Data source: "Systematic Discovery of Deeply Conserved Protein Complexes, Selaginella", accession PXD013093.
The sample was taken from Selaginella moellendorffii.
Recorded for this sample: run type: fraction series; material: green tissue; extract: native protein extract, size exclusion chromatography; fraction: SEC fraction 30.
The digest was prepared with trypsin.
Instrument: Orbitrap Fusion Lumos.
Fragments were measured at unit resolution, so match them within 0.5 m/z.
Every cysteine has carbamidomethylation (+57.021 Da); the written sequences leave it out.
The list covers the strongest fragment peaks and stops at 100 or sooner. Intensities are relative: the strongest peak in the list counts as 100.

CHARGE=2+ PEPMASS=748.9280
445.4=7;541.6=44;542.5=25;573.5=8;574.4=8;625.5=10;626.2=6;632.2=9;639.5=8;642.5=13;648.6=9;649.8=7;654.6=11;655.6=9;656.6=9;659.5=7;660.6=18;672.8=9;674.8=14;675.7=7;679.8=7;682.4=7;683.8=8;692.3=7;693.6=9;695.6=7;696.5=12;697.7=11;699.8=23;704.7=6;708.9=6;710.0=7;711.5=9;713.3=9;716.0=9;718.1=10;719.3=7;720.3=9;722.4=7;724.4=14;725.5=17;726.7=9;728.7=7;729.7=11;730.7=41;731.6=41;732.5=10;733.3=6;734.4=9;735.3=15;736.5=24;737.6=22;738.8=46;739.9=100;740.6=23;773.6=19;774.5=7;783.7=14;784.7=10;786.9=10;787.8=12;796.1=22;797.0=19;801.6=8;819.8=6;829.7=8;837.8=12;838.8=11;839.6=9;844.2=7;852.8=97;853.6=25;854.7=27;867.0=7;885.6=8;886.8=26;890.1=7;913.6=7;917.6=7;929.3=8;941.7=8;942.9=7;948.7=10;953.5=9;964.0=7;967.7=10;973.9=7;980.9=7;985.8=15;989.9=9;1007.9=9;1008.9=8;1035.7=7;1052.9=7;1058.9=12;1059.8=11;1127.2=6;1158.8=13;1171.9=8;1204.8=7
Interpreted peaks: y4 445.4, y5 +Q 573.5, y6 +S 660.6, y7 +L 773.6, y8 +L 886.8, y9 +V 985.8, y10 +W 1171.9, y12(2+) +PE 699.8, b6 724.4, b7 +L 837.8, b9 +SQ 1052.9, b7-H2O 819.8, b9-NH3 1035.7, b11-H2O 1204.8, p-H2O(2+) 739.9, y7 M+1 774.5
Best hit: VPEWVLLSQIGQK, probability 0.99
Modified residues: none
Theoretical neutral mass: 1495.8399 Da
Explained intensity: 21%
Neutral mass: 1495.841 Da
Order not fixed by the main ion series: P2-E3, I10-K13